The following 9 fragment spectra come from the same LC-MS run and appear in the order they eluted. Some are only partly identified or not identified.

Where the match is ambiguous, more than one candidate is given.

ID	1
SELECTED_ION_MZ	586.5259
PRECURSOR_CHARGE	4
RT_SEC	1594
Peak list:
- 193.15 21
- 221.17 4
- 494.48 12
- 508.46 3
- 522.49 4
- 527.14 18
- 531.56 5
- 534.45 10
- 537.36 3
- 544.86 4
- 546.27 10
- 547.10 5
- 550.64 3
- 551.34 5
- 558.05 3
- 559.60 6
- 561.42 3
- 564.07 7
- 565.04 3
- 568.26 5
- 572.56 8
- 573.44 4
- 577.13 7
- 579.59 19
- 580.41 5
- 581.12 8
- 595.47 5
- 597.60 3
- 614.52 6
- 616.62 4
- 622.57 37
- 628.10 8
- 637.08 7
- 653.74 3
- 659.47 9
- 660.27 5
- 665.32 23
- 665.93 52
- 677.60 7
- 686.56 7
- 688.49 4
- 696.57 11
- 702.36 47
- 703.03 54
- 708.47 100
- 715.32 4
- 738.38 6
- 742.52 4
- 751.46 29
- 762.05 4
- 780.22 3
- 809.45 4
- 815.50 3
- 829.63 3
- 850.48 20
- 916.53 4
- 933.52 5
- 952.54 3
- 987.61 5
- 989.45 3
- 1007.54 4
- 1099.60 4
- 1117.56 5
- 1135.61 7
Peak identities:
  193.15 a2
  221.17 b2
  494.48 y8++
  534.45 y4-NH3
  551.34 y4
  579.59 y15+++
  595.47 y10++
  622.57 y5 or y16+++
  628.10 b11++
  659.47 y17-H2O+++ or y11++
  688.49 y12++
  708.47 y18+++
  751.46 y6
  762.05 y13++
  850.48 y7
  987.61 y8
  1007.54 b9-NH3
Peptide matches:
1. GYQEEGRFGETTHVEANYVR at M+1 [99%]
Modifications: none | Molecular formula: C101H148N30O35 | Calculated monoisotopic mass: 2341.0723 Da | Order not fixed by the main ion series: G1-Y2, Q3-E5, G6-R7, G9-E10, E15-A16, N17-R20

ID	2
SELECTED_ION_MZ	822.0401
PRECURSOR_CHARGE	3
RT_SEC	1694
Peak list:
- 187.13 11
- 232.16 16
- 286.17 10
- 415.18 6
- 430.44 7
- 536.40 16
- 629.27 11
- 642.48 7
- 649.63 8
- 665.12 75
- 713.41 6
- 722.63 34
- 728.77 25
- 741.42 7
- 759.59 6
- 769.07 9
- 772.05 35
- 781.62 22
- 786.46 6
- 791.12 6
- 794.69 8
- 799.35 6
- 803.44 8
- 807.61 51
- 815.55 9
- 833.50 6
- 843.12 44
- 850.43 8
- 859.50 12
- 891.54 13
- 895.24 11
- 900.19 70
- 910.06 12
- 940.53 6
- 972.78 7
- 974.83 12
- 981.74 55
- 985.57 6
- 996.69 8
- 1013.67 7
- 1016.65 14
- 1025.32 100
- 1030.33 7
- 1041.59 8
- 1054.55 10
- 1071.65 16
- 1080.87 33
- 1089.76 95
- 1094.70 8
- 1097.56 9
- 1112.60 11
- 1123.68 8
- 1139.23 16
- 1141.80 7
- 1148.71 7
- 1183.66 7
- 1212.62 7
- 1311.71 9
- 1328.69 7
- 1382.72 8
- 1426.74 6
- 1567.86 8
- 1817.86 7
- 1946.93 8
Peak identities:
  187.13 b2
  232.16 y2
  286.17 b3
  415.18 b4
  430.44 y8++
  536.40 y10++
  629.27 y12++
  665.12 y13++
  722.63 y14++
  772.05 y15++
  807.61 y16++
  833.50 b8-NH3
  843.12 y17++
  850.43 b8
  859.50 y8
  900.19 y18++
  981.74 y19++
  1025.32 y20++
  1054.55 y10-NH3
  1071.65 y10
  1089.76 y21++
  1139.23 y22++
  1183.66 y11-NH3
  1311.71 y13-NH3
  1328.69 y13
  1426.74 y14-NH3
Peptide matches:
1. DAVESYNAAVDAGEPDEVGRADGR at M+1 [99%]
Modifications: none | Molecular formula: C100H155N31O42 | Calculated monoisotopic mass: 2462.0946 Da | Order not fixed by the main ion series: D1-A2, G13-E14, P15-D16, E17-D22, G23-R24

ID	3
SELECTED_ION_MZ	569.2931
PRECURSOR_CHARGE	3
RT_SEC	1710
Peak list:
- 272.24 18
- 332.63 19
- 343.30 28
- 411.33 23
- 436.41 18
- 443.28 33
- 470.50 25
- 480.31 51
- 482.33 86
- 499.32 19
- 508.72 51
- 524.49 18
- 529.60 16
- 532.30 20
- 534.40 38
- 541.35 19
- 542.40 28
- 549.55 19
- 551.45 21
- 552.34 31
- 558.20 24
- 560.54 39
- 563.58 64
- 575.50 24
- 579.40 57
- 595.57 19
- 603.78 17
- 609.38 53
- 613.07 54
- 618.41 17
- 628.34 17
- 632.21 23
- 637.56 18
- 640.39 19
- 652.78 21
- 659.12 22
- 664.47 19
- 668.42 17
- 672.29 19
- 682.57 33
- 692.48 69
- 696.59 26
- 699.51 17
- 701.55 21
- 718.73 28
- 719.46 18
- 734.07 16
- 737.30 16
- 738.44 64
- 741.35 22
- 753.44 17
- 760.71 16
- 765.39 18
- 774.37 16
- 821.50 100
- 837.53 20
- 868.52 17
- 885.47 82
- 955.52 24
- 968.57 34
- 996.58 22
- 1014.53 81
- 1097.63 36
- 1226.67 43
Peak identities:
  272.24 y2
  343.30 y3
  411.33 b7++
  443.28 y7++
  480.31 y4
  482.33 b4
  549.55 b9++
  563.58 precursor-H2O+++
  579.40 b5
  609.38 y5
  613.07 y10++
  664.47 a6
  682.57 b11++
  692.48 b6
  738.44 y6
  821.50 b7
  885.47 y7
  968.57 b8
  1014.53 y8
  1097.63 b9
  1226.67 b10
Peptide matches:
1. IRPN[Deamidated]PIEFEEHAPR [95%]
Modifications: deamidation on N4 | Molecular formula: C76H116N22O23 | Calculated monoisotopic mass: 1704.8584 Da | Order not fixed by the main ion series: I1-N4, P13-R14

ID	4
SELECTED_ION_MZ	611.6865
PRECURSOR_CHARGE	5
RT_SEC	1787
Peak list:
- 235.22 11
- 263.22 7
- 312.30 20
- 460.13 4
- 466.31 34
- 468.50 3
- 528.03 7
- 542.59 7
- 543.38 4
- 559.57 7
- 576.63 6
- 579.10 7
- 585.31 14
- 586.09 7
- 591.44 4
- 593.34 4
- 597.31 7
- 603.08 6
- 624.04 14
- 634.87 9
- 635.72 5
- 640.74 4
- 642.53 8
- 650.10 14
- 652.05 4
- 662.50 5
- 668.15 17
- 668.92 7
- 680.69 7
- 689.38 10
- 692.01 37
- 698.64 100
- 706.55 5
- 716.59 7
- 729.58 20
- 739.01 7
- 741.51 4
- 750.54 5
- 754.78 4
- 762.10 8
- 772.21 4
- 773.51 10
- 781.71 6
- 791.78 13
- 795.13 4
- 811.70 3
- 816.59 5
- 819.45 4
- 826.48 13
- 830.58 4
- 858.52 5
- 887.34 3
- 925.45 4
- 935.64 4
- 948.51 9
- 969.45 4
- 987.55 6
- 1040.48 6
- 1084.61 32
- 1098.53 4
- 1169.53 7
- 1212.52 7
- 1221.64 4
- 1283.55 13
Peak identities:
  235.22 a2
  263.22 b2
  312.30 y2
  585.31 y10++ or b11-H2O++
  650.10 y11++
  698.64 y12++
  716.59 b13++
  773.51 b14++
Peptide matches:
1. VYAGGSARDM[Oxidation]YDENLPEDTVSAIRDHR at M+1 [90%]
Modifications: oxidation on M10 | Molecular formula: C127H197N39O47S | Calculated monoisotopic mass: 3052.3945 Da | Order not fixed by the main ion series: V1-Y2, A3-E13, E17-D25, H26-R27

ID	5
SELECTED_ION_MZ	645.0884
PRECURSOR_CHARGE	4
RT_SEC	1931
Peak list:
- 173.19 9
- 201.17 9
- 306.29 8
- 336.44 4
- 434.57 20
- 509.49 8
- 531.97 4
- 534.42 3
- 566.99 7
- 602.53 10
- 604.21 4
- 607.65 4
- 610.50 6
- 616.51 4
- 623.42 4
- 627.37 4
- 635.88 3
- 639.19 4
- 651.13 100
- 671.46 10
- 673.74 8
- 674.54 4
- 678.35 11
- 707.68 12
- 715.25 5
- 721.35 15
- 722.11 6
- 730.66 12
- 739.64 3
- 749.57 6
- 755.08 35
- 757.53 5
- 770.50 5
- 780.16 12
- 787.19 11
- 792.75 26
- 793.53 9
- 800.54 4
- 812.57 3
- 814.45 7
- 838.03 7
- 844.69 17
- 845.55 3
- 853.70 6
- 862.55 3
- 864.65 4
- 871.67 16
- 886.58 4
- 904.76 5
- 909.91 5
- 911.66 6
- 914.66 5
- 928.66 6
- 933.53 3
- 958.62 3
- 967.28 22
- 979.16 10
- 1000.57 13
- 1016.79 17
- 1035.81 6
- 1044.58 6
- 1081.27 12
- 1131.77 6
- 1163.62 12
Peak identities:
  173.19 a2
  201.17 b2
  434.57 y13+++
  509.49 y10++
  566.99 y11++
  602.53 y12++ or y5
  651.13 y13++
  678.35 b12-H2O++ or y19+++
  707.68 y14++
  721.35 y20+++
  780.16 y15-H2O++ or b14++
  792.75 y22+++
  844.69 y16-H2O++
  871.67 b8
  967.28 y18++
  979.16 b19-H2O++
  1000.57 b9
  1081.27 y20++
  1163.62 b10
Peptide matches:
1. TVTNKVLDEYLPADAAASDRLASR at M+1 [99%]
Modifications: none | Molecular formula: C110H182N32O39 | Calculated monoisotopic mass: 2575.3242 Da | Order not fixed by the main ion series: T1-V2, T3-N4, K5-V6, L7-D8, P12-A13, A15-R24

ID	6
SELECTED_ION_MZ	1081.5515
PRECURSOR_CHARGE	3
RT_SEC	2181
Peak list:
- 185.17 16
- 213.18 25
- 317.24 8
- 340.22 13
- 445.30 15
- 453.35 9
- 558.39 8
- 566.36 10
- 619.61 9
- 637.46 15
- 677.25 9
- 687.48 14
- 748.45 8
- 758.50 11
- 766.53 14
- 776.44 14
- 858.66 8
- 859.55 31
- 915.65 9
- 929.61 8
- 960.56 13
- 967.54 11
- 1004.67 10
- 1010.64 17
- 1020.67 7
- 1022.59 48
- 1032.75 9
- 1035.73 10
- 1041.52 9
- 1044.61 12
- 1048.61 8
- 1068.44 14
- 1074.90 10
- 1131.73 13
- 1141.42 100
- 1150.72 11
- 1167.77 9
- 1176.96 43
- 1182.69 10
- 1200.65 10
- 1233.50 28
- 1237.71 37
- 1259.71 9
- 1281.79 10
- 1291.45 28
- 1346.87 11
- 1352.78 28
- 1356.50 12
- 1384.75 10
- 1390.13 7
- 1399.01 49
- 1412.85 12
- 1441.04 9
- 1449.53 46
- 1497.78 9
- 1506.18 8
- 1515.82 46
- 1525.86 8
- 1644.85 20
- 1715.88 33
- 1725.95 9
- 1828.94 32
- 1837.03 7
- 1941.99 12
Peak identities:
  185.17 a2
  213.18 b2
  317.24 y3
  445.30 y4 or b4
  558.39 y5
  619.61 y11++
  687.48 y6
  748.45 a7
  758.50 y13++ or b7-H2O
  776.44 b7
  858.66 y15++
  859.55 y8
  960.56 b9
  1022.59 y9
  1035.73 y18++
  1141.42 y20++
  1150.72 y10
  1167.77 y21-H2O++
  1176.96 y21++
  1182.69 b21-H2O++
  1233.50 y22++
  1237.71 y11
  1281.79 b12-H2O or y23-H2O++
  1352.78 y12
  1399.01 y25++ or b25++
  1412.85 b13
  1449.53 y26++
  1497.78 y13-H2O
  1515.82 y13
  1525.86 b14
  1644.85 y14
  1715.88 y15
  1725.95 b16
  1828.94 y16
  1941.99 y17
Peptide matches:
1. VLMTSEDLAPNKILAEYDSKYGDEIQVAK at M+2 [98%]
Modifications: none | Molecular formula: C143H230N34O49S | Calculated monoisotopic mass: 3239.6272 Da | Order not fixed by the main ion series: V1-L2, T4-D7, P10-N11, G22-D23, I25-Q26, V27-K29

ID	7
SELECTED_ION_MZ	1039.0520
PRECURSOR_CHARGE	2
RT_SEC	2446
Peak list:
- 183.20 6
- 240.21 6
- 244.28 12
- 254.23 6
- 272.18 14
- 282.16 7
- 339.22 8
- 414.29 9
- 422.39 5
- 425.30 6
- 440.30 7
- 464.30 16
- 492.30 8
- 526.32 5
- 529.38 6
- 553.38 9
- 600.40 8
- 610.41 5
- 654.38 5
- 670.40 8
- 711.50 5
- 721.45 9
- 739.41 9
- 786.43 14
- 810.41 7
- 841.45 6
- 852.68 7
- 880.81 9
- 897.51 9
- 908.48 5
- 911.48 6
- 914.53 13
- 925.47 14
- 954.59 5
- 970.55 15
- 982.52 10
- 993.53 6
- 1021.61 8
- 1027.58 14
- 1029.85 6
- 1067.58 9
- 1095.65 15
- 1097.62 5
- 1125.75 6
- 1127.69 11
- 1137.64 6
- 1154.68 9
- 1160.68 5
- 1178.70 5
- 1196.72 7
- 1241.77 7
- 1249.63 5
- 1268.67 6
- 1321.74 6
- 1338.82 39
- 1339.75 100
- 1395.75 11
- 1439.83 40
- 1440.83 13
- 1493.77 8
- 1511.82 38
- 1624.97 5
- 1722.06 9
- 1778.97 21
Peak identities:
  244.28 y2
  272.18 a2
  282.16 b2-H2O
  339.22 b3-H2O
  414.29 y4
  529.38 y5
  600.40 y6
  610.41 a6
  721.45 b7-H2O
  739.41 b7
  786.43 y7
  897.51 y8-NH3
  914.53 y8
  1027.58 y9
  1241.77 y11
  1321.74 y12-NH3
  1338.82 y12
  1439.83 y13
  1440.83 y13 13C
  1493.77 y14-NH3
Peptide matches:
1. E[Carbamidomethyl]IGPIATPDVIQWADGLPK [30%]
2. [Carbamidomethyl]-EIGPIATPDVIQWADGLPK [25%]
3. another sequence or form [45%]
Localization is not certain.

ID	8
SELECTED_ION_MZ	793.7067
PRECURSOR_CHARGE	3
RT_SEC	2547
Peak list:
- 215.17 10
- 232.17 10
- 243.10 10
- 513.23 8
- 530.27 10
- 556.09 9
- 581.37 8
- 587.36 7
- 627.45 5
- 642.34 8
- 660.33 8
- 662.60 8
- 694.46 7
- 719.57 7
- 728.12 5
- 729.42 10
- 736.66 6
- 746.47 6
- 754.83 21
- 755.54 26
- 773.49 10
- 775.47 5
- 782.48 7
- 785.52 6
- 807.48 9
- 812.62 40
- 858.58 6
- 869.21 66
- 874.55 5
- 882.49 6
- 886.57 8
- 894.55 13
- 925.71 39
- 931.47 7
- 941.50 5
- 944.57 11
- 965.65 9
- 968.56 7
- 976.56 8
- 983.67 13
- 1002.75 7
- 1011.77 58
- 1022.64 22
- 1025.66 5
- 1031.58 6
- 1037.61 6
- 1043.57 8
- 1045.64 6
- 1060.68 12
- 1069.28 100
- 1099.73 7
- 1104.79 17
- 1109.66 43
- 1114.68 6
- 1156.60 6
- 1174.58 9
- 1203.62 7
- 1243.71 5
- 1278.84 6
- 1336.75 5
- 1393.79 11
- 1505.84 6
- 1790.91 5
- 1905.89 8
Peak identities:
  215.17 a2 or y2-NH3
  232.17 y2
  243.10 b2
  513.23 b5-NH3
  530.27 b5
  627.45 y10++
  662.60 y11++ or b13-H2O++
  719.57 y12++
  754.83 y13++
  812.62 y14++
  869.21 y15++
  874.55 y7
  925.71 y16++
  1002.75 y18-H2O++
  1011.77 y18++
  1069.28 y19++
  1104.79 y20++
  1505.84 b14
  1790.91 b16
Peptide matches:
1. [Carbamidomethyl]-NADGDIIDALATDYERLEDGR [70%]
2. another sequence or form [30%]

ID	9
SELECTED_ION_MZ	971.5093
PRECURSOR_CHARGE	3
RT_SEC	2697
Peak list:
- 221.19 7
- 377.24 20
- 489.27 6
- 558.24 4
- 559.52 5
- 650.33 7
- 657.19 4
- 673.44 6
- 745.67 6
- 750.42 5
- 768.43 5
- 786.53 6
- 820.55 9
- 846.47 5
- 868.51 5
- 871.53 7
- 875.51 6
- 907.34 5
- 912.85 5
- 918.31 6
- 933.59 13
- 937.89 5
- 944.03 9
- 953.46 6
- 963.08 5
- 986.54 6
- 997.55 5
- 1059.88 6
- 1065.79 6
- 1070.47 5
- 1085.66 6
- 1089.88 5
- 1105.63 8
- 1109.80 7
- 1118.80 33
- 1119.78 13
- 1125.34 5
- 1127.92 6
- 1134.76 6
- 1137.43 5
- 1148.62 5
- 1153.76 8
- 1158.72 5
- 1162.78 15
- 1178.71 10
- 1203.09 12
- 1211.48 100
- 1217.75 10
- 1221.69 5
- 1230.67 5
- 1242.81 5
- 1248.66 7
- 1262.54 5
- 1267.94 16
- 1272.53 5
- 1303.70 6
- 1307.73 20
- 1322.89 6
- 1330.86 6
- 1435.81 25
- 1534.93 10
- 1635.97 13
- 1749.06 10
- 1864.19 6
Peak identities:
  221.19 a2
  377.24 b3
  650.33 y6
  820.55 y8
  933.59 y9
  1118.80 y20++
  1153.76 y21-H2O++
  1162.78 y21++
  1178.71 y11
  1211.48 y22++
  1267.94 y23++
  1307.73 y12
  1322.89 y24-H2O++
  1435.81 y13
  1534.93 y14
  1635.97 y15
  1749.06 y16
  1864.19 y17
Peptide matches:
1. TFQIPSPFEDLTVKENMLAVFTGGLR at M+2 [99%]
Modifications: none | Molecular formula: C133H208N32O39S | Calculated monoisotopic mass: 2909.4997 Da | Order not fixed by the main ion series: T1-Q3, P7-E9, N16-M17, A19-V20, F21-R26

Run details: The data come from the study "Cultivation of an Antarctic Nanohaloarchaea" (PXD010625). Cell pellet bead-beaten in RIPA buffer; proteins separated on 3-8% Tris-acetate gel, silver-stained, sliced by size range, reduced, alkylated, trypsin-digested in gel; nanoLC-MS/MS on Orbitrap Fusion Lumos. The protein sample was treated with trypsin for digestion. For these measurements the instrument was Orbitrap Fusion Lumos. MS2 resolution: low (0.5 m/z tolerance).